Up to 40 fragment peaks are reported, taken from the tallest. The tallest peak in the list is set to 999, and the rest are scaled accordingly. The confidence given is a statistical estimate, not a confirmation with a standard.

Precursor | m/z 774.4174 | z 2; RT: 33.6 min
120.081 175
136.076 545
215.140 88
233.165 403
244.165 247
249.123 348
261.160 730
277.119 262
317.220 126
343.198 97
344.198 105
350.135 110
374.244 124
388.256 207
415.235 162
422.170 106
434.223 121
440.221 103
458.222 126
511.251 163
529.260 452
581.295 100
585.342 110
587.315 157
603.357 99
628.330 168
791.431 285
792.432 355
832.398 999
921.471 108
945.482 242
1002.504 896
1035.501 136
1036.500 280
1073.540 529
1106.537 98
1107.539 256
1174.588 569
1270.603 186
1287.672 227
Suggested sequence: IFLTAGLGGMSGAQPK
How sure: 99%
Formula: C69H114N18O20S; Calculated mass: 1546.8177 Da; Error: +1.6 ppm; Intensity explained: 53%; From protein: Urocanate hydratase (hutU, F0RD00); Location: 243-258; Species: Cellulophaga lytica; Measured neutral mass: 1546.820 Da
Explained peaks: 120.081 [imm F]; 215.140 [LT internal]; 233.165 [a(2)+]; 244.165 [y(2)+]; 261.160 [b(2)+]; 343.198 [LTAG internal]; 374.244 [b(3)+]; 585.342 [b(6)-H2O+]; 587.315 [y(6)+]; 832.398 [y(9)+]; 945.482 [y(10)+]; 1002.504 [y(11)+]; 1073.540 [y(12)+]; 1174.588 [y(13)+]; 1287.672 [y(14)+]
Further peaks fit a co-eluting peptide: EFYADEPLFAESK, 2+, precursor 773.36. Ions: 277.119 [b(2)+]; 434.223 [y(4)+]; 581.295 [y(5)+]; 791.431 [y(7)+]; 1035.501 [y(9)+]; 1106.537 [y(10)+]

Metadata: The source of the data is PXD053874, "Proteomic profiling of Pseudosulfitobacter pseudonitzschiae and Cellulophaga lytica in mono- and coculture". Species in the dataset: Cellulophaga lytica and Pseudosulfitobacter pseudonitzschiae. Sample conditions: material: cells from agar colonies; medium: RMAR agar (1.2% agar). enzyme=trypsin. Tandem mass spectra were obtained on Orbitrap Exploris 480 by means of HCD fragmentation.